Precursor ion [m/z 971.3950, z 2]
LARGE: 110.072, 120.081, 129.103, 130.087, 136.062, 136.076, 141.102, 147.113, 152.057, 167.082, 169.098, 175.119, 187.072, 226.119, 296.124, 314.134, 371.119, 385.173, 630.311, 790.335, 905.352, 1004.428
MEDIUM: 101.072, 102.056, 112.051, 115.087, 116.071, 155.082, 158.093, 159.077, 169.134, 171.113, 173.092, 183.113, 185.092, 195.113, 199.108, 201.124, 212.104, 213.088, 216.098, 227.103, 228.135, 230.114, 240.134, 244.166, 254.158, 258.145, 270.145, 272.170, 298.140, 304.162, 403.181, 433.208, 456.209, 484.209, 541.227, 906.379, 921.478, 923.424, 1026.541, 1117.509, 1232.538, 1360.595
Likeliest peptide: DADS(+79.97)LGADIVDNQDEER [90%]
PTMs: phosphorylation on S4; Formula: C73H117N22O38P; Monoisotopic mass: 1940.7637 Da; Precursor error: +6.1 ppm; Share of listed intensity explained: 29%; Source protein: DUF1754-domain-containing protein (NCU03774, Q1K7A6); Protein positions: 65-81; Residues whose order the peaks leave open: D1-A2, D3-L5, G6-A7, N12-D14
Ions assigned:
y1	175.119
y6	790.335
y7	905.352
y8	1004.428
b2	187.072
b4-H3PO4	371.119
b6-H3PO4	541.227
y12	1360.595
a2	159.077
imm. E	102.056
y9	1117.509
y10	1232.538
y2	304.162
imm. Q	101.072
b5-H3PO4	484.209
y1-NH3	158.093
y3	433.208

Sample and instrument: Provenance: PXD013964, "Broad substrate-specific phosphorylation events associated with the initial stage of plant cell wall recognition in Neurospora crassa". Sample origin: Neurospora crassa. Proteins were digested with trypsin. What were the spectra measured on? Q Exactive.